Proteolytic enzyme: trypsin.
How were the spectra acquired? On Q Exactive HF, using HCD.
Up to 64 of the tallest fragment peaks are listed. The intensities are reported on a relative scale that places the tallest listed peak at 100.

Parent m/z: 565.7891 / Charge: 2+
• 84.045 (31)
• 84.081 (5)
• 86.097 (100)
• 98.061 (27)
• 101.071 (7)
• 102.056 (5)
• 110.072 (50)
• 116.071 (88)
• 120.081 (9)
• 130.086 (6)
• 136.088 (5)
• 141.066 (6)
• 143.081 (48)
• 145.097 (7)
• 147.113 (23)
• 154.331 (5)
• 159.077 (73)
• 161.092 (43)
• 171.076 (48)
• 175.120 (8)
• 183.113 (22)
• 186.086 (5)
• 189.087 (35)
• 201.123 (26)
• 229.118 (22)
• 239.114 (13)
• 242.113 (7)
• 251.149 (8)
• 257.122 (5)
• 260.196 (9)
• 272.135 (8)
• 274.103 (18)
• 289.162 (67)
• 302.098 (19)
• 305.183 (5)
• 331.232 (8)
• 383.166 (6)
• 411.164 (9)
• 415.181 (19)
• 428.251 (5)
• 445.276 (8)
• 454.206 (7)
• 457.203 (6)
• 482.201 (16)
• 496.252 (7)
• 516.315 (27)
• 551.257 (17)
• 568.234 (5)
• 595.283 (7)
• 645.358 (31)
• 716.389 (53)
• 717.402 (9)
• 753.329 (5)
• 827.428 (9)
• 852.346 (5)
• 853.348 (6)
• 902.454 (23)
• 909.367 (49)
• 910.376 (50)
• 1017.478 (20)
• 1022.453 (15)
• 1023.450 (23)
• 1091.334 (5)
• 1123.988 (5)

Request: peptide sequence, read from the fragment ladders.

The 2+ precursor at m/z 565.7891 corresponds to a neutral mass of 1129.564 Da.

y ladder (C-terminus first), start = water + proton (19.018):
y1 147.113: +128.095 = K
y2 260.196: +113.083 = L/I
y3 331.232: +71.036 = A
y4 445.276: +114.044 = N
y5 516.315: +71.039 = A
y6 645.358: +129.043 = E
y7 716.389: +71.031 = A
y8 902.454: +186.065 = E(+57.02)
y9 1017.478: +115.024 = D
What is left from the last y ion to MH+: 113.09 = L/I

b ladder from the N-terminus, baseline proton = 1.007:
b2 229.118: +228.111 = tentatively D + L/I, or E + V, or M + P, order unknown
b3 415.181: +186.063 = E(+57.02)

Peptide: LDE[+57.0215]AEANALK | calculated mass: 1129.562 Da. Note that the steps do not separate L from I.

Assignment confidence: 0.90
What each peak is: 84.05: E-H2O immonium, 84.08: K-NH3 immonium, 86.10: L/I immonium, 102.06: E immonium, 130.09: y1-NH3, 147.11: y1, 201.12: a2, 229.12: b2, 257.12: int(ANA), 260.20: y2, 331.23: y3, 415.18: b3, 428.25: y4-NH3, 445.28: y4, 516.32: y5, 645.36: y6, 716.39: y7, 902.45: y8, 1017.48: y9